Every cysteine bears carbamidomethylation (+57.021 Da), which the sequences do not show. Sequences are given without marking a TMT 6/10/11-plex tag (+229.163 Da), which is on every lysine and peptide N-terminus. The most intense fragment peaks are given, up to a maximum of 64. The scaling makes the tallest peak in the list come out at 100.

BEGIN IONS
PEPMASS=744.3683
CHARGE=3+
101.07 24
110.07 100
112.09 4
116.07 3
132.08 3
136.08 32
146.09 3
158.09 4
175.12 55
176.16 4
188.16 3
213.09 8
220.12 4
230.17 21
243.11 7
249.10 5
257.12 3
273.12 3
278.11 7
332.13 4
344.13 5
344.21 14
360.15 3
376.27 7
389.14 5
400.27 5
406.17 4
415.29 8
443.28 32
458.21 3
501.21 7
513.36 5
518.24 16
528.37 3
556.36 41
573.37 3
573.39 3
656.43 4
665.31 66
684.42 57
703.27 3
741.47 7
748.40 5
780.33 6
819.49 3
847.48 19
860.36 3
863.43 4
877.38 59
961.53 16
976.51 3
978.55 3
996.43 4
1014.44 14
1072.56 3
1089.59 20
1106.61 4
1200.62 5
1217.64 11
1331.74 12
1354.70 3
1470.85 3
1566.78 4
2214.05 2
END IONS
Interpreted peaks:
ion	m/z
y1	175.12
y4	518.24
y5	665.31
y6	780.33
y7	877.38
y8	1014.44
b1	344.21
b2	443.28
b3	556.36
b4	684.42
b5	847.48
b6	961.53
b7	1089.59
b8	1217.64
b9	1354.70
b11	1566.78
y1-NH3	158.09
y2-NH3	273.12
y4-NH3	501.21
y7-NH3	860.36
y8-H2O	996.43
b7-NH3	1072.56
b8-NH3	1200.62
a2	415.29
a3	528.37
a4	656.43
a5	819.49
int(PD)	213.09
int(NQ)	243.11
int(QQ)	257.12
int(YN)	278.11
int(PMD)	344.13
int(PDF)	360.15
int(QYN)	406.17
int(PDFPMD)	703.27
Imm-Q	101.07
Imm-H	110.07
Imm-R-NH3	112.09
Imm-Y	136.08
whole tag	230.17
Candidate peptides:
1. NVLQYNQQHPDFPMDR, probability 99%
Molecular formula: C95[13C]4H148N27[15N]O29S
Explained intensity: 87%
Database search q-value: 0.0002
Source protein: Dynein heavy chain, cytoplasmic (NEMVEDRAFT_v1g241316, A7RXA1)
Organism: Nematostella vectensis
Stretches of unproven order: P13-D15

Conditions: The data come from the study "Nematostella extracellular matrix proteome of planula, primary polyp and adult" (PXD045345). This sample is of Nematostella vectensis origin. The study defines the extracellular matrix proteome (matrisome) of the sea anemone Nematostella vectensis and how it changes across life stages. Decellularized mesoglea from planula larvae (3 dpf), primary polyps (10 dpf) and adults was analysed in biological triplicates by TMT9plex quantitative proteomics with high pH fractionation. Recorded for this sample: material: decellularized mesoglea (extracellular matrix). The digest was prepared with trypsin. The spectra were recorded on Q Exactive.